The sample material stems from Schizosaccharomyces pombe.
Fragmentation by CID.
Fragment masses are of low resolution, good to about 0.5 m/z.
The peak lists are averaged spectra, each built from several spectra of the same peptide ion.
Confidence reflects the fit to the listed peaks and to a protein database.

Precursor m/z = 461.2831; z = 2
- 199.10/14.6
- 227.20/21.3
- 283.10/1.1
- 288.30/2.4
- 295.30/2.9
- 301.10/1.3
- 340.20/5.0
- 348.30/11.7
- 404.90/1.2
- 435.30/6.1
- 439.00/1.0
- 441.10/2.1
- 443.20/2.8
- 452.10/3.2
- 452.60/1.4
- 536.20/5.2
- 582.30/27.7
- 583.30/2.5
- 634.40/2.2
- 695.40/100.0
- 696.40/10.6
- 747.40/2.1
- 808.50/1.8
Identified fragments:
288.30 → y2
435.30 → y3
582.30 → y4
695.40 → y5
348.30 → y5²⁺
808.50 → y6
227.20 → b2
340.20 → b3
634.40 → b5
747.40 → b6
199.10 → a2
583.30 → y4 M+1
696.40 → y5 M+1
ID: LLLFM[+15.9949]IR - confident, 99%
Matched intensity: 90%; Cleavages seen: 6 of 6; Protein's organism: Schizosaccharomyces pombe; Order not fixed by the main ion series: none